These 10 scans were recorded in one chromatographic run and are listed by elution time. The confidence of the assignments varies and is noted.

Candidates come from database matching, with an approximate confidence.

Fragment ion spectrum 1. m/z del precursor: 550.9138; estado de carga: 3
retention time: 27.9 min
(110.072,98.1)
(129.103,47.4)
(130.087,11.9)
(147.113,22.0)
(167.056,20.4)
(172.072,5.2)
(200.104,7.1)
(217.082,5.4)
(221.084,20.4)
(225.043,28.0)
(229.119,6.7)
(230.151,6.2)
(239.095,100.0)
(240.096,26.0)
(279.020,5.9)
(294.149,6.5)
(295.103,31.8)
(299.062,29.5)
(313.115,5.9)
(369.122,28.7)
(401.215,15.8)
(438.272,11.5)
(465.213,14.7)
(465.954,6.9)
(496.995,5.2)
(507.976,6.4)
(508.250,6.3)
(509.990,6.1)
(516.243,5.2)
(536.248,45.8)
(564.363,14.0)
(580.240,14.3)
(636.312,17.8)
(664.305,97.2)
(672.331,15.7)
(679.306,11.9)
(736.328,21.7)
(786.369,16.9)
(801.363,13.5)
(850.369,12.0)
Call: RSYEQHNGVDGNM(ox)K, 0.99
Calculated monoisotopic mass: 1649.7216 Da; Protein's organism: Homo sapiens
Identified fragments:
| m/z | ion |
|---|---|
| 147.113 | y1 |
| 294.149 | y2 |
| 465.213 | y4 |
| 580.240 | y5 |
| 679.306 | y6 |
| 736.328 | y7 |
| 850.369 | y8 |
| 536.248 | b4 |
| 664.305 | b5 |
| 801.363 | b6 |
| 129.103 | y1-H2O |
| 130.087 | y1-NH3 |
| 230.151 | y2-CH4SO |
| 401.215 | y4-CH4SO |
| 516.243 | y5-CH4SO |
| 672.331 | y7-CH4SO |
| 786.369 | y8-CH4SO |
| 508.250 | a4 |
| 636.312 | a5 |
| 172.072 | internal NG |
| 110.072 | immonium H |

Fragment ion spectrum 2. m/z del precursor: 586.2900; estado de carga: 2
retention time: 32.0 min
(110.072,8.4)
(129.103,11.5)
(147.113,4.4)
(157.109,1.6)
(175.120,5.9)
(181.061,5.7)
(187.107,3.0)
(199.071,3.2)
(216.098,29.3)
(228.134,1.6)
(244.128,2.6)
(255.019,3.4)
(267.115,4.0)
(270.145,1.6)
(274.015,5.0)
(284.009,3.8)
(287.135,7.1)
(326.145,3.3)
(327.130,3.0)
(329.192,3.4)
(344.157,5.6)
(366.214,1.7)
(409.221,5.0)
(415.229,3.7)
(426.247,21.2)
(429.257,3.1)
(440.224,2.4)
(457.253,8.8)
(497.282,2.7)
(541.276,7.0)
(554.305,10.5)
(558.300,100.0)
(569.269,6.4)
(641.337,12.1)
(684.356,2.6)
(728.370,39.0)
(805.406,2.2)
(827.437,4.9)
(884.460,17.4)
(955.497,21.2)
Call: SQAGVSSGAPPGR selected as M+1, 0.90
Calculated monoisotopic mass: 1169.5789 Da; Protein's organism: Homo sapiens
Identified fragments:
| m/z | ion |
|---|---|
| 175.120 | y1 |
| 329.192 | y3 |
| 426.247 | y4 |
| 497.282 | y5 |
| 554.305 | y6 |
| 641.337 | y7 |
| 728.370 | y8 |
| 827.437 | y9 |
| 884.460 | y10 |
| 955.497 | y11 |
| 216.098 | b2 |
| 287.135 | b3 |
| 344.157 | b4 |
| 157.109 | y1-H2O |
| 409.221 | y4-NH3 |
| 199.071 | b2-NH3 |
| 326.145 | b4-H2O |
| 327.130 | b4-NH3 |
| 187.107 | internal VS |
| 228.134 | internal AGV |
| 244.128 | internal GVS |

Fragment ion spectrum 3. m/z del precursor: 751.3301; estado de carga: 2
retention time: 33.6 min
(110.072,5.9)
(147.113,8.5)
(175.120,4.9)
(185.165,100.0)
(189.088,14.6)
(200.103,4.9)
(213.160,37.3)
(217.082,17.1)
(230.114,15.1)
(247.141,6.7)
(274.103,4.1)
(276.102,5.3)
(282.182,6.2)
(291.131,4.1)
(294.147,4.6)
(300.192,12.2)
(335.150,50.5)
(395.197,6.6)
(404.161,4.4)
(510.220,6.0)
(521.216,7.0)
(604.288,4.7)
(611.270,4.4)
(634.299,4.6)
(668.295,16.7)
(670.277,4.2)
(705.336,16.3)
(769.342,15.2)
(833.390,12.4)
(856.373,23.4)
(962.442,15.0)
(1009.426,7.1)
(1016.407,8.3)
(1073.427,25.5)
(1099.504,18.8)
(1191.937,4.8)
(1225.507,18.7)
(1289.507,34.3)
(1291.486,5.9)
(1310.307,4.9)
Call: VISEGC(cam)STSADTM(ox)K, 0.99
Calculated monoisotopic mass: 1500.6436 Da; Protein's organism: Homo sapiens
Identified fragments:
| m/z | ion |
|---|---|
| 147.113 | y1 |
| 294.147 | y2 |
| 395.197 | y3 |
| 510.220 | y4 |
| 668.295 | y6 |
| 769.342 | y7 |
| 856.373 | y8 |
| 1016.407 | y9 |
| 1073.427 | y10 |
| 1289.507 | y12 |
| 213.160 | b2 |
| 300.192 | b3 |
| 1009.426 | y10-CH4SO |
| 1225.507 | y12-CH4SO |
| 282.182 | b3-H2O |
| 185.165 | a2 |
| 189.088 | internal ST |
| 217.082 | internal SE |
| 274.103 | internal SEG |

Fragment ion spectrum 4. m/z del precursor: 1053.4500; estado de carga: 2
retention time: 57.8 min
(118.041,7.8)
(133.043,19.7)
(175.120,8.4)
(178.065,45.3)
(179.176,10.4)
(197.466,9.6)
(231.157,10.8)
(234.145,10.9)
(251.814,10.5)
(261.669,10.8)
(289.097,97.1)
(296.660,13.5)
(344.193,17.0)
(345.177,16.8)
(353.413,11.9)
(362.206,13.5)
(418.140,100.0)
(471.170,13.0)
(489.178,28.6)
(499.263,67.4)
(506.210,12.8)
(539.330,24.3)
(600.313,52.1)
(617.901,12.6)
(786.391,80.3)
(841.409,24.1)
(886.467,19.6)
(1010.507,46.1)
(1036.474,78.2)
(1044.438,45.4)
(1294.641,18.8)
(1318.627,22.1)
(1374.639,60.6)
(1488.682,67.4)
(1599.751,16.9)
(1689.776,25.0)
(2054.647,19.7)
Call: C(cam)QEAQNGSESEVWTHQSK selected as M+1, 0.35; else C(cam)QEAQN(deam)GSESEVWTHQSK, 0.30; else C(cam)QEAQ(deam)NGSESEVWTHQSK, 0.25
Protein's organism: Homo sapiens
Identified fragments under the best match:
| m/z | ion |
|---|---|
| 234.145 | y2 |
| 362.206 | y3 |
| 499.263 | y4 |
| 600.313 | y5 |
| 786.391 | y6 |
| 1374.639 | y12 |
| 1488.682 | y13 |
| 289.097 | b2 |
| 418.140 | b3 |
| 489.178 | b4 |
| 344.193 | y3-H2O |
| 345.177 | y3-NH3 |
| 471.170 | b4-H2O |
| 133.043 | a1 |
| 1044.438 | prec-NH3++ |

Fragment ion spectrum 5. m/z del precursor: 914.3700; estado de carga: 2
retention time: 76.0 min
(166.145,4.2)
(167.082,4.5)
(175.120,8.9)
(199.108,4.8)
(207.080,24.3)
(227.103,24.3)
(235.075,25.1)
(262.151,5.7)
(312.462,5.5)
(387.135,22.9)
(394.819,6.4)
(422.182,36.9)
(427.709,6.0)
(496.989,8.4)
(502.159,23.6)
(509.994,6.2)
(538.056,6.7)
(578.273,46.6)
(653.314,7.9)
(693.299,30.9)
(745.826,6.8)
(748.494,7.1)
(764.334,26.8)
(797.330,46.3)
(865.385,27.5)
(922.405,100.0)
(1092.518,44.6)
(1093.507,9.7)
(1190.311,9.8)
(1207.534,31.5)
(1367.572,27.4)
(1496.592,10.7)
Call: M(ox)SPEC(cam)DGLGTADGVC(cam)SR, 0.99
Calculated monoisotopic mass: 1826.7233 Da; Protein's organism: Homo sapiens
Identified fragments:
| m/z | ion |
|---|---|
| 175.120 | y1 |
| 262.151 | y2 |
| 422.182 | y3 |
| 578.273 | y5 |
| 693.299 | y6 |
| 764.334 | y7 |
| 865.385 | y8 |
| 922.405 | y9 |
| 1092.518 | y11 |
| 1207.534 | y12 |
| 1367.572 | y13 |
| 797.330 | y15++ |
| 235.075 | b2 |
| 207.080 | a2 |
| 199.108 | internal PE-CO |
| 227.103 | internal PE |
| 387.135 | internal PEC(cam) |
| 502.159 | internal PEC(cam)D |

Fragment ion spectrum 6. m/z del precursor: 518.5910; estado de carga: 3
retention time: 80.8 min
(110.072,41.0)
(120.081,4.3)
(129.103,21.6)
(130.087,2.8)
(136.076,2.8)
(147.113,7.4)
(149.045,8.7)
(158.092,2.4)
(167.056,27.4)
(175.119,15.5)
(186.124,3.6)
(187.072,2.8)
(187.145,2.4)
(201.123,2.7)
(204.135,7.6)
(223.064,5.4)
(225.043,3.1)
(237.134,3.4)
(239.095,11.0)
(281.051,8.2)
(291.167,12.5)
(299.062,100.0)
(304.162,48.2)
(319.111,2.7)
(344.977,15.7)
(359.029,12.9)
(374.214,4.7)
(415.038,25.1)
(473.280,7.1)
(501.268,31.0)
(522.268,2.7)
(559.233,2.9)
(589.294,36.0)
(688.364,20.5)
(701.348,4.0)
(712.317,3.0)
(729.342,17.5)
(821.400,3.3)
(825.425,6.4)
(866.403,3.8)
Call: KGEEDGLHVGLDER, 0.99
Calculated monoisotopic mass: 1552.7481 Da; Protein's organism: Homo sapiens
Identified fragments:
| m/z | ion |
|---|---|
| 175.119 | y1 |
| 304.162 | y2 |
| 589.294 | y5 |
| 688.364 | y6 |
| 825.425 | y7 |
| 186.124 | b2 |
| 559.233 | b5 |
| 729.342 | b7 |
| 866.403 | b8 |
| 158.092 | y1-NH3 |
| 712.317 | b7-NH3 |
| 701.348 | a7 |
| 110.072 | immonium H |

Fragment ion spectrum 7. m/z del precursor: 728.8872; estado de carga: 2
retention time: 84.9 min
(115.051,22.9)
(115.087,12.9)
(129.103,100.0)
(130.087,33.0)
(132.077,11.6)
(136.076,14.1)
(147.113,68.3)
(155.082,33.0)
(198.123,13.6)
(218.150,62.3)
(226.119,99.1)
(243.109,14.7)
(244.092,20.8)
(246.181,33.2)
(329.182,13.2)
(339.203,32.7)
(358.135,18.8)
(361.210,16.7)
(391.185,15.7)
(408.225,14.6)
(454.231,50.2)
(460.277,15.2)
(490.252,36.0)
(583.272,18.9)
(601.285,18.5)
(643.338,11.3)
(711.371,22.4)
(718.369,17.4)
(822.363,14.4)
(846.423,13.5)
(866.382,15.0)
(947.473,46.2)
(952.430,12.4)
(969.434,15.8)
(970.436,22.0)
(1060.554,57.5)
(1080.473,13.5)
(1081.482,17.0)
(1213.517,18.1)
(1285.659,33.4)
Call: (carb)-KPQLTQEELEAK, 0.99
Calculated monoisotopic mass: 1455.7569 Da; Protein's organism: Homo sapiens
Identified fragments:
| m/z | ion |
|---|---|
| 147.113 | y1 |
| 218.150 | y2 |
| 460.277 | y4 |
| 718.369 | y6 |
| 846.423 | y7 |
| 947.473 | y8 |
| 1060.554 | y9 |
| 1285.659 | y11 |
| 643.338 | y11++ |
| 129.103 | y1-H2O |
| 130.087 | y1-NH3 |
| 329.182 | y3-H2O |
| 490.252 | b8-H2O++ |
| 339.203 | internal PQL |

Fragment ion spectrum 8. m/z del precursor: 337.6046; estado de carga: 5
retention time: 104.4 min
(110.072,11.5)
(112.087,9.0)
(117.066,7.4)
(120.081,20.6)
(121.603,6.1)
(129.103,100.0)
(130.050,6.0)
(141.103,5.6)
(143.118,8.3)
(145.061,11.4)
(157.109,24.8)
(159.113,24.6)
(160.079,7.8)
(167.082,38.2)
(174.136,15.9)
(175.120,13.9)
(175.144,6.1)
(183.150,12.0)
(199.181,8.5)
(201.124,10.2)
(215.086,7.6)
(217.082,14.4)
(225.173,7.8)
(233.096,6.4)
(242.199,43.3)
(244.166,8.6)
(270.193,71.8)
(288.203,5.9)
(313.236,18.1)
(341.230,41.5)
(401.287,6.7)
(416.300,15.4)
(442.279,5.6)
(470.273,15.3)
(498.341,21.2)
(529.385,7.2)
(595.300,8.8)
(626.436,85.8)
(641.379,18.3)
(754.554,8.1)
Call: RIAEMTDIKPILRK, 0.90
Calculated monoisotopic mass: 1682.9865 Da; Protein's organism: Homo sapiens
Identified fragments:
| m/z | ion |
|---|---|
| 416.300 | y3 |
| 529.385 | y4 |
| 626.436 | y5 |
| 270.193 | b2 |
| 341.230 | b3 |
| 470.273 | b4 |
| 129.103 | y1-H2O |
| 242.199 | a2 |
| 313.236 | a3 |
| 442.279 | a4 |
| 112.087 | immonium R-NH3 |

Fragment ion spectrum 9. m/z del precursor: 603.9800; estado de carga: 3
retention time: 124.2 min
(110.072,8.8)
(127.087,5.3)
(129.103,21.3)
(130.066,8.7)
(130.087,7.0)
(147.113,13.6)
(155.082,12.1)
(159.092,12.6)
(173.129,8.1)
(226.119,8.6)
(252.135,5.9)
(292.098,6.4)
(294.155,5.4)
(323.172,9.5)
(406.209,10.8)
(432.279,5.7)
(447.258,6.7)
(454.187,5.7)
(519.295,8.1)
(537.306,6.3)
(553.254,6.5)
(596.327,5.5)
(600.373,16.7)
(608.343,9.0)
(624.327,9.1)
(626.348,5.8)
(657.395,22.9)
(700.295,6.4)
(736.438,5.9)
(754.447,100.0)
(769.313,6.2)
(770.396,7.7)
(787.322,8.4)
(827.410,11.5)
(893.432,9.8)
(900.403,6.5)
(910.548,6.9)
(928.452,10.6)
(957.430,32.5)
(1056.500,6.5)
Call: GVHC(cam)VM(ox)SLGVPGPATLAK, 0.90
Calculated monoisotopic mass: 1808.9277 Da; Protein's organism: Homo sapiens
Identified fragments:
| m/z | ion |
|---|---|
| 147.113 | y1 |
| 432.279 | y4 |
| 600.373 | y6 |
| 657.395 | y7 |
| 754.447 | y8 |
| 910.548 | y10 |
| 294.155 | b3 |
| 454.187 | b4 |
| 553.254 | b5 |
| 700.295 | b6 |
| 787.322 | b7 |
| 900.403 | b8 |
| 957.430 | b9 |
| 1056.500 | b10 |
| 130.087 | y1-NH3 |
| 736.438 | y8-H2O |
| 447.258 | y10-NH3++ |
| 769.313 | b7-H2O |
| 893.432 | b9-CH4SO |
| 129.103 | a2 |
| 127.087 | internal PG-CO |
| 155.082 | internal PG |
| 226.119 | internal GPA |
| 252.135 | internal PGP |
| 323.172 | internal PGPA |
| 537.306 | internal PGPATL |
| 110.072 | immonium H |

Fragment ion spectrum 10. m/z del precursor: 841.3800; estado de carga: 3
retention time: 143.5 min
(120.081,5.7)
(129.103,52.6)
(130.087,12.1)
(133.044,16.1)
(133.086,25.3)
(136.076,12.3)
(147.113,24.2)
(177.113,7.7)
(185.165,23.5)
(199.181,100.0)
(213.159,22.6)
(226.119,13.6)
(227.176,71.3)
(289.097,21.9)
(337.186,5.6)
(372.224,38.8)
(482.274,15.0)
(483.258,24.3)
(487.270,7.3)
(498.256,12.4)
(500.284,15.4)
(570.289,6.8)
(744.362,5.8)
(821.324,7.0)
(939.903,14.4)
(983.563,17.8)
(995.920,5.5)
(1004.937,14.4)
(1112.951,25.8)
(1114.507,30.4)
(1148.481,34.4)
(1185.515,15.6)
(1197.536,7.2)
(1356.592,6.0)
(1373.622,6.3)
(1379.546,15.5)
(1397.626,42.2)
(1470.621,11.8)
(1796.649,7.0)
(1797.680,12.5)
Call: LLAGC(cam)EGGC(cam)C(cam)C(cam)WDVRLDQPQK, 0.90
Calculated monoisotopic mass: 2521.0971 Da; Protein's organism: Homo sapiens
Identified fragments:
| m/z | ion |
|---|---|
| 147.113 | y1 |
| 372.224 | y3 |
| 500.284 | y4 |
| 983.563 | y8 |
| 939.903 | y15++ |
| 1112.951 | y18++ |
| 1148.481 | y19++ |
| 227.176 | b2 |
| 129.103 | y1-H2O |
| 130.087 | y1-NH3 |
| 482.274 | y4-H2O |
| 483.258 | y4-NH3 |
| 995.920 | y16-NH3++ |
| 199.181 | a2 |
| 226.119 | internal QP |
| 289.097 | internal AGC(cam) |
| 133.044 | immonium C(cam) |

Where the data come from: Sample from Homo sapiens. Experimental condition: strain: HEK293T; material: cells; method: Q Exactive, data-dependent MS/MS. Protein digestion was performed with trypsin. Fragmentation was done with HCD.